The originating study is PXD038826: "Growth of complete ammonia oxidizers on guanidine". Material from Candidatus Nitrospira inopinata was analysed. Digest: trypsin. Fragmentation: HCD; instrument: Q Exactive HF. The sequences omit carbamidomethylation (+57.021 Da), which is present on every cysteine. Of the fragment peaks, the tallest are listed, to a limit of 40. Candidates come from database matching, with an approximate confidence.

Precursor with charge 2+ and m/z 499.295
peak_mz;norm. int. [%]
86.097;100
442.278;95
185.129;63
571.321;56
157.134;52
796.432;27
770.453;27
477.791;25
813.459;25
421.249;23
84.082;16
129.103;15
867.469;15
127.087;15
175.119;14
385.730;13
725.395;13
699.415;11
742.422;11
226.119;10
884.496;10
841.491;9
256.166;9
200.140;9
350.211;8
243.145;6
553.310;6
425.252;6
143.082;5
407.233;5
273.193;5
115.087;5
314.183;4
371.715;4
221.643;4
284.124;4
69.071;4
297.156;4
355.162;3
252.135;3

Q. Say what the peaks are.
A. {"86.097": "imm(L/I)", "442.278": "y4", "185.129": "b2", "571.321": "y5", "157.134": "a2", "796.432": "y7-NH3", "813.459": "y7", "867.469": "y8-NH3", "175.119": "y1", "725.395": "y6-NH3", "742.422": "y6", "884.496": "y8", "256.166": "b3", "243.145": "AK[+43.0058] internal", "553.310": "y5-H2O", "425.252": "y4-NH3", "143.082": "AA internal", "407.233": "y7^2", "115.087": "AA-CO internal", "314.183": "AAK[+43.0058] internal", "371.715": "y6^2", "221.643": "y4^2"}

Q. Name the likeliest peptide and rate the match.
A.
* IAAK[+43.0058]EPAVR | 0.90